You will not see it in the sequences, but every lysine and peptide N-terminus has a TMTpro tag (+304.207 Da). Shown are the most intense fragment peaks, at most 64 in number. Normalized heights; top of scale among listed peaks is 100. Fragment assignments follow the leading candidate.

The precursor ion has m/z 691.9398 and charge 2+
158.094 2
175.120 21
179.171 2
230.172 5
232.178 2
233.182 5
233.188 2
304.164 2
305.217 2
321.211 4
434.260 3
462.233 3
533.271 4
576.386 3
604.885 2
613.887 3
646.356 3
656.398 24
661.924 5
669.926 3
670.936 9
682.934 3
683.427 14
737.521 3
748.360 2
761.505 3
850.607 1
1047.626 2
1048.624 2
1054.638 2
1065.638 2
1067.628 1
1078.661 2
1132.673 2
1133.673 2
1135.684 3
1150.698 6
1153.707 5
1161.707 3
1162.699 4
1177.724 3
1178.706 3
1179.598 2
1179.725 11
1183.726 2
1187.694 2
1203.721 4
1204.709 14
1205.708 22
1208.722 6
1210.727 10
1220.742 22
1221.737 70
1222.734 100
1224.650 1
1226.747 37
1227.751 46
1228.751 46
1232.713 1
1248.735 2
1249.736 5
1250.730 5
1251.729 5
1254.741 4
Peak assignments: 175.120: y1 +R; 304.164: y2 +E; 462.233: y4 +GT; 533.271: y5 +A; 646.356: y6 +L; 737.521: b1 +K; 850.607: b2 +L; 604.885: b6²⁺; 158.094: y1-NH3; 682.934: p-H2O²⁺; 683.427: p-NH3²⁺; 305.217: tag ion
Assignment: KLAGTER, probability 0.90
Modified residues: only the fixed ones
Calculated mass: 1381.8538 Da
Explained intensity: 10%
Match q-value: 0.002
From protein: Spectrin beta chain (Sptbn2, Q68FG2)
Species: Mus musculus
Neutral mass: 1381.865 Da
Residues whose order the peaks leave open: G4-T5

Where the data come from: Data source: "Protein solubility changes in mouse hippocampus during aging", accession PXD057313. The sample comes from Mus musculus. Experimental condition: run type: fraction series; material: hippocampus; fraction: 9. Cleavage enzyme: trypsin. The mass spectrometer used was Orbitrap Exploris 480, with HCD as the fragmentation method.